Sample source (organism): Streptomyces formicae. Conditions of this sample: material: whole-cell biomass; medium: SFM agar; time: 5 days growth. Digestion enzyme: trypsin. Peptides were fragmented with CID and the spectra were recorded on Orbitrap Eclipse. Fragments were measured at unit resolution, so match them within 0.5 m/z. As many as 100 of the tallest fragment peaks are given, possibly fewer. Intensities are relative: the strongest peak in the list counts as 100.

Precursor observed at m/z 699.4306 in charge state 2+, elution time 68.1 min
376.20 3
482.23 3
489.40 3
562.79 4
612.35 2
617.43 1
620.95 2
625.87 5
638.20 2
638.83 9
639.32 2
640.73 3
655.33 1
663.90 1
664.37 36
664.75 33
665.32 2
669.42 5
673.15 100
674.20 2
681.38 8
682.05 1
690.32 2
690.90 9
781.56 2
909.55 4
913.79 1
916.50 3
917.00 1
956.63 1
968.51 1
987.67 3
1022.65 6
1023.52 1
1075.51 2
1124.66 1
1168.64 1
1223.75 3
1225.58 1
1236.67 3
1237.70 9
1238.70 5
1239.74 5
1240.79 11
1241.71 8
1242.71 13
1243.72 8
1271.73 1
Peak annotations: 482.23 (y4); 781.56 (y7 +SLV); 909.55 (y8 +Q); 1022.65 (y9 +L); 376.20 (b1 +[TMTpro]-A); 489.40 (b2 +L); 617.43 (b3 +Q); 916.50 (b6 +SLV); 987.67 (b7 +A); 1124.66 (b8 +H); 1223.75 (b9 +V); 1023.52 (y9 iso1)
Ranked matches: {"[TMTpro]-ALQSLVAHVR": 0.90}
Error: -0.6 ppm
Explained intensity: 10%
Cleavages seen: 7 of 9
Observed mass: 1396.847 Da
Order not fixed by the main ion series: S4-V6